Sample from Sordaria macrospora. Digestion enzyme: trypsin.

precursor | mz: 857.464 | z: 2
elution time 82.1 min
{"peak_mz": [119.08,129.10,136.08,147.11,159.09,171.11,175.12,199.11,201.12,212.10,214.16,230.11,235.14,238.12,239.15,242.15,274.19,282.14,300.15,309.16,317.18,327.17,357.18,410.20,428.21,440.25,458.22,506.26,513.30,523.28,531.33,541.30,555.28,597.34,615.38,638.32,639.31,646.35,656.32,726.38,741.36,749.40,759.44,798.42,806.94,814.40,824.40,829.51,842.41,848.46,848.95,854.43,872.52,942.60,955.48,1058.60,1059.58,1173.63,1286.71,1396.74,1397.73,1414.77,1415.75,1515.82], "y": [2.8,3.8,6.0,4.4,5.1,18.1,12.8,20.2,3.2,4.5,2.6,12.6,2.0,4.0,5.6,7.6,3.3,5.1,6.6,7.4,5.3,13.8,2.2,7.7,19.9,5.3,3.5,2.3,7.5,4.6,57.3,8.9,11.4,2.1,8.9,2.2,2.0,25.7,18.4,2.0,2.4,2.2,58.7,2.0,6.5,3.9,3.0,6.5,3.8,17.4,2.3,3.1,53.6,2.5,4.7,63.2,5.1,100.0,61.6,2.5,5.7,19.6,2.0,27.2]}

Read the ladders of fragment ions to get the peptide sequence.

The precursor ion at m/z 857.464 carries charge 2+, so its neutral mass is 1712.913 Da.

Start at 19.018 (water plus a proton) and follow the y series from the C-terminus:
y1 175.12: +156.10 = R
y2 274.19: +99.07 = V
y? 531.33: +257.14 = a gap that could be E + K, or R + T
y? 646.35: +115.02 = D
y? 759.44: +113.09 = L/I
y? 872.52: +113.08 = L/I
y? 1058.60: +186.08 = W
y? 1173.63: +115.03 = D
y? 1286.71: +113.08 = L/I
y? 1414.77: +128.06 = Q
y? 1515.82: +101.05 = T
The whole peptide (MH+) lies 198.10 above the last y ion, matching a gap that could be P + T

b ladder, starting at 1.007 for a proton, read from the N-terminus:
b2 199.11: +198.10 = a gap that could be P + T
b3 300.15: +101.04 = T
b4 428.21: +128.06 = Q
b5 541.30: +113.09 = L/I
b6 656.32: +115.02 = D
b7 842.41: +186.09 = W
b8 955.48: +113.07 = L/I

These singly charged ions give only part of the sequence: [gap 198.10]TQLDWLLD[gap 257.14]VR. I and L are not distinguished.

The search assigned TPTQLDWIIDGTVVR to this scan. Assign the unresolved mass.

Gap 198.10 -> TP (198.100)
Gap 257.14 -> GTV (257.138)
Total: 1712.910 Da calculated, 1712.913 Da from the precursor.

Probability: 0.99
Ion assignments: 175.12 [y1 +R] | 274.19 [y2 +V] | 531.33 [y5 +GTV] | 646.35 [y6 +D] | 759.44 [y7 +I] | 872.52 [y8 +I] | 1058.60 [y9 +W] | 1173.63 [y10 +D] | 1286.71 [y11 +L] | 1414.77 [y12 +Q] | 1515.82 [y13 +T] | 806.94 [y14(2+) +P] | 199.11 [b2 +TP] | 300.15 [b3 +T] | 428.21 [b4 +Q] | 541.30 [b5 +L] | 656.32 [b6 +D] | 842.41 [b7 +W] | 955.48 [b8 +I] | 1397.73 [y12-NH3] | 798.42 [y14-NH3(2+)] | 282.14 [b3-H2O] | 410.20 [b4-H2O] | 523.28 [b5-H2O] | 638.32 [b6-H2O] | 824.40 [b7-H2O] | 171.11 [a2] | 513.30 [a5] | 848.46 [parent-H2O(2+)] | 848.95 [parent-NH3(2+)] | 201.12 [internal TV] | 212.10 [internal TQ-H2O] | 214.16 [internal QL-CO] | 230.11 [internal TQ] | 242.15 [internal QL] | 309.16 [internal PTQ-H2O] | 327.17 [internal PTQ] | 357.18 [internal QLD] | 440.25 [internal PTQL] | 458.22 [internal TQLD] | 555.28 [internal PTQLD] | 741.36 [internal PTQLDW] | 159.09 [W immonium]